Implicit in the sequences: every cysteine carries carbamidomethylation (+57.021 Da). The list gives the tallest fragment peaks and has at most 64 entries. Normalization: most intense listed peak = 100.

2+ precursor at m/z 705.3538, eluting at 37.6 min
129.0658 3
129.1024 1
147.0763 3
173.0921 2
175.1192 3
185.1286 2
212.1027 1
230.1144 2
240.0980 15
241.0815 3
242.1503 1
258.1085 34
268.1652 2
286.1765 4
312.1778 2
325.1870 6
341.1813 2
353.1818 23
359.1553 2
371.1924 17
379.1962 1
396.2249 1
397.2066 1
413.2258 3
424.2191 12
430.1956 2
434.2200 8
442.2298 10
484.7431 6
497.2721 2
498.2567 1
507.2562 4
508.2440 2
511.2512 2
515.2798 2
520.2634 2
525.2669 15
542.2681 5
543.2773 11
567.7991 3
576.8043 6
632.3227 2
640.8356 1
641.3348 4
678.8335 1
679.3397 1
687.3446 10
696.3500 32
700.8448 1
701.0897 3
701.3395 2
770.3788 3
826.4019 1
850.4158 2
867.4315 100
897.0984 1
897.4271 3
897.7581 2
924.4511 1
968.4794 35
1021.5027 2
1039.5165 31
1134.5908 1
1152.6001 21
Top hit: EQLATPEVETHR (prob. 0.99)
Modified residues: none
Molecular formula: C59H96N18O22
Mass error: -1.1 ppm
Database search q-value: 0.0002
Protein: Pre-mRNA-processing factor 17 (prp17, O43071)
Residues: 201-212
Species: Schizosaccharomyces pombe
Explained peaks:
173.0921	int AT
175.1192	y1
185.1286	int LA
230.1144	a2
240.0980	b2-H2O
241.0815	b2-NH3
242.1503	int QL
258.1085	b2
268.1652	int LAT-H2O
286.1765	int LAT
312.1778	y2
353.1818	b3-H2O
371.1924	b3
413.2258	y3
424.2191	b4-H2O
434.2200	y7++
442.2298	b4
484.7431	y8++
511.2512	y9-H2O++
515.2798	a5
520.2634	y9++
525.2669	b5-H2O
542.2681	y4
543.2773	b5
567.7991	y10-H2O++
576.8043	y10++
632.3227	y11-NH3++
640.8356	y11++
641.3348	y5
696.3500	precursor-H2O++
770.3788	y6
867.4315	y7
968.4794	y8
1021.5027	y9-H2O
1039.5165	y9
1134.5908	y10-H2O
1152.6001	y10

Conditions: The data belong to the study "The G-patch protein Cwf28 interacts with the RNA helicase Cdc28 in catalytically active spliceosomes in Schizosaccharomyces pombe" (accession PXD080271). Organism of origin: Schizosaccharomyces pombe. Sample conditions: strain: h- cwf28-TAP::KanMX4; genotype: Cwf28 C-terminally TAP-tagged; material: tandem affinity purification eluate from cells; treatment: bait: Cwf28-TAP; medium: YE + 5S, 32 °C; extract: tandem affinity purification, tryptic digest. The proteins had been digested by trypsin. The peptide ions were fragmented by HCD; the mass spectrometer was LTQ Orbitrap Elite.